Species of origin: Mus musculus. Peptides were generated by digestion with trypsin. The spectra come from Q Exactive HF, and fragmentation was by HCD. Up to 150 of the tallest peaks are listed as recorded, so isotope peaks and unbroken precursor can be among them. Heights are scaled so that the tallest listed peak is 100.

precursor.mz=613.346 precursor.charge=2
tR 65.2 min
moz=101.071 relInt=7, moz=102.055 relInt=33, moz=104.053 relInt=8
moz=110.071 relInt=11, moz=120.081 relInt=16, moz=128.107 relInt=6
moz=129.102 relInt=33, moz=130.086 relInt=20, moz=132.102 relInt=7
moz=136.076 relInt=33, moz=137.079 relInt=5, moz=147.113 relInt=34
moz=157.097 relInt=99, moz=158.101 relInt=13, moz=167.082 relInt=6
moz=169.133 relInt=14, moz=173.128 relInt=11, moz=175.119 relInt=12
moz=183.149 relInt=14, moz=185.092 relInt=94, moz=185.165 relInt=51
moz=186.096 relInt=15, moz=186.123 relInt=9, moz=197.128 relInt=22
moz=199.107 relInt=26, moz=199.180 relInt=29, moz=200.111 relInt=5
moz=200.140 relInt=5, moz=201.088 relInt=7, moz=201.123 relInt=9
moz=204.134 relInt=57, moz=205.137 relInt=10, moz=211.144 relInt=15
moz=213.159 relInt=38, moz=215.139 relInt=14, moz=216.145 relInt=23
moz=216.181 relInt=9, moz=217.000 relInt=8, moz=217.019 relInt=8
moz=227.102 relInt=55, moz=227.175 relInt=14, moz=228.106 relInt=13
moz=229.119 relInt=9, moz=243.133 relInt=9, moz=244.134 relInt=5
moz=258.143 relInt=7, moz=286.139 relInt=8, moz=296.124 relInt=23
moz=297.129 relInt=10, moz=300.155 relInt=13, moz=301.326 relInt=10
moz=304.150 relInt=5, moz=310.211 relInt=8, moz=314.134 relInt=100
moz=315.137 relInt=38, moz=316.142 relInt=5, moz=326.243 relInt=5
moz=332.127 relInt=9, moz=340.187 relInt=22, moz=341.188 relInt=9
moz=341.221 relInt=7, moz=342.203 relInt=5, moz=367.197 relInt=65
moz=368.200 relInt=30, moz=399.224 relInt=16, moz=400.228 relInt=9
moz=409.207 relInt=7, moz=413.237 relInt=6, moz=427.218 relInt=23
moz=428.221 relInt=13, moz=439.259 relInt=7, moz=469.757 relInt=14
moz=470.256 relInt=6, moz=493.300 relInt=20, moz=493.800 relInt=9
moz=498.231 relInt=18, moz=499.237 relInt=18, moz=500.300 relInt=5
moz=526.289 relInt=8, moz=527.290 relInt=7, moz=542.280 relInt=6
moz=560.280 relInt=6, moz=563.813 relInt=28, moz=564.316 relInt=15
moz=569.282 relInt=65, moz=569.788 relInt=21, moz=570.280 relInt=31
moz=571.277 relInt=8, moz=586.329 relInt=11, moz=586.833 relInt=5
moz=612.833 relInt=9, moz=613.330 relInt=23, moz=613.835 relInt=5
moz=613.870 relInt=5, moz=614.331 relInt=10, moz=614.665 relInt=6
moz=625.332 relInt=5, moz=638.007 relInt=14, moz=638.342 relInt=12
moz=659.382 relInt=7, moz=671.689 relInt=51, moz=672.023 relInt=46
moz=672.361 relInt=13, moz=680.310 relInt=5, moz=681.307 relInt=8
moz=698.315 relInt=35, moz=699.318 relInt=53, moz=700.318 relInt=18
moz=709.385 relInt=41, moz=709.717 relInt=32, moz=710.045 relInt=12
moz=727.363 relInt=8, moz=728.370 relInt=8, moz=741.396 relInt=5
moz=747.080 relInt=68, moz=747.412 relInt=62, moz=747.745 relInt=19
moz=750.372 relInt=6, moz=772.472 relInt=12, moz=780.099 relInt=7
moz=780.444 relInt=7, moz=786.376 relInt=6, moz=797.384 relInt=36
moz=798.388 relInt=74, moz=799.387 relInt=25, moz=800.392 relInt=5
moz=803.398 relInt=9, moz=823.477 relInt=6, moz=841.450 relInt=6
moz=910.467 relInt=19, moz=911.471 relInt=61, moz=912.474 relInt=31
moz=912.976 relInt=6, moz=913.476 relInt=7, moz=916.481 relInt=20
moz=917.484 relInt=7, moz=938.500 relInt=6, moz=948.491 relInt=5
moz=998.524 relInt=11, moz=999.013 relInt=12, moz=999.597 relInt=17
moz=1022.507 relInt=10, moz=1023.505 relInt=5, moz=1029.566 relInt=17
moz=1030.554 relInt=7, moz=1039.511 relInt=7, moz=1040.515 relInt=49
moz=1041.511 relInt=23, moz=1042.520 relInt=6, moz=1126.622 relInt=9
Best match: VPLIQRGSAN[Deamidated]GL (35%)
Measured neutral mass: 1224.677 Da
Assigned peaks: 563.813 (y11++) | 197.128 (b2) | 916.481 (y9) | 1029.566 (y10) | 564.316 (y11++ 13C) | 169.133 (a2) | 803.398 (y8) | 1126.622 (y11) | 286.139 (y3-H2O) | 310.211 (b3) | 101.071 (imm. Q) | 917.484 (y9 13C) | 132.102 (y1) | 786.376 (y8-NH3) | 304.150 (y3)